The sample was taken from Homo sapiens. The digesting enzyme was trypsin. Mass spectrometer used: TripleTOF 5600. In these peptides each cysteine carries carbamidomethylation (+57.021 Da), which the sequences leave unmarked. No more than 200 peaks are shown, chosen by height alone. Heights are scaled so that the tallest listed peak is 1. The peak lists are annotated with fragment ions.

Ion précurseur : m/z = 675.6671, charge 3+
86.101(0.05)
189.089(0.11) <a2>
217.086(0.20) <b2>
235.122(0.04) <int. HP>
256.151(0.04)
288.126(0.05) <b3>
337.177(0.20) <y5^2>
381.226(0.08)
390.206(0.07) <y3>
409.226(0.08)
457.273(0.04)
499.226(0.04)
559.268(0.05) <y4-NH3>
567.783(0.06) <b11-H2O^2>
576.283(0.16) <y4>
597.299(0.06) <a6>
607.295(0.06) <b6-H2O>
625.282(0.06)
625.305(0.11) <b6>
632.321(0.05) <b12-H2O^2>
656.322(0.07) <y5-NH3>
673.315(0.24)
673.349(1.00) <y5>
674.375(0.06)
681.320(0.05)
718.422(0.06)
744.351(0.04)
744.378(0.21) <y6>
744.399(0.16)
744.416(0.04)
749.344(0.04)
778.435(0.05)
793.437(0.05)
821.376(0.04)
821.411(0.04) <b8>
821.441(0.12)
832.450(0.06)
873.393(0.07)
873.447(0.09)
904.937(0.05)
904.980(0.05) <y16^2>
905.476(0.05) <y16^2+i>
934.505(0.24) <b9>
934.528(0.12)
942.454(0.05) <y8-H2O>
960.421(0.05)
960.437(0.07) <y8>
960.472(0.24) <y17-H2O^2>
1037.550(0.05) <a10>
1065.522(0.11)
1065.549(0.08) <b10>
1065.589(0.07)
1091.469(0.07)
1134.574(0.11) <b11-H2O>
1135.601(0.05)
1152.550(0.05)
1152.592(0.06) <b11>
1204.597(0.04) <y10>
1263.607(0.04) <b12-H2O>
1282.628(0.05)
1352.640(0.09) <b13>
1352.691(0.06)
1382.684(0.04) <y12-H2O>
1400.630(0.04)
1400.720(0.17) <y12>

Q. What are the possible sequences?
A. SEASLHPVLMSEAPWNTR (confidence 99%)

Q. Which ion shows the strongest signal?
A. m/z 673.349 is y5: the last 5 residues (PWNTR), charge 1+.